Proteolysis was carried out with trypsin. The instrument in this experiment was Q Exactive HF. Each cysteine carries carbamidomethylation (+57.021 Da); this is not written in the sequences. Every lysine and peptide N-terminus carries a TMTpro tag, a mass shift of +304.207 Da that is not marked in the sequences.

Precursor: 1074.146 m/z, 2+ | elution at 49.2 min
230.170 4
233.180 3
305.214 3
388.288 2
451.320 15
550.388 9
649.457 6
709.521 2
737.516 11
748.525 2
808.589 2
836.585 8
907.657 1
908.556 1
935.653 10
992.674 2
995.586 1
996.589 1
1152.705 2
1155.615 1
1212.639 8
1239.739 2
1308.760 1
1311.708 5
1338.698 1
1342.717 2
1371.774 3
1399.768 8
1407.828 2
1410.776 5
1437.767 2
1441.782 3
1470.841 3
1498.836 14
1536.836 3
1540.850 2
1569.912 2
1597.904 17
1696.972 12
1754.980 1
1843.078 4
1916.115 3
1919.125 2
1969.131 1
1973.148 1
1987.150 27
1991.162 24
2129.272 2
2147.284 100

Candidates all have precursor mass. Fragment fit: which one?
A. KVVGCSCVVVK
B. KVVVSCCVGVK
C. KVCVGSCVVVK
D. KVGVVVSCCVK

The answer is KVVGCSCVVVK, option A.

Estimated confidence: 0.99
Ions assigned: y1 (451.320), y2 (550.388), y3 (649.457), y4 (748.525), y5 (908.556), y6 (995.586), y7 (1155.615), y8 (1212.639), y9 (1311.708), y10 (1410.776), b1 (737.516), b2 (836.585), b3 (935.653), b4 (992.674), b5 (1152.705), b6 (1239.739), b7 (1399.768), b8 (1498.836), b9 (1597.904), b10 (1696.972), a1 (709.521), a2 (808.589), a3 (907.657), a7 (1371.774), a8 (1470.841), a9 (1569.912), prec (2147.284), whole tag (305.214)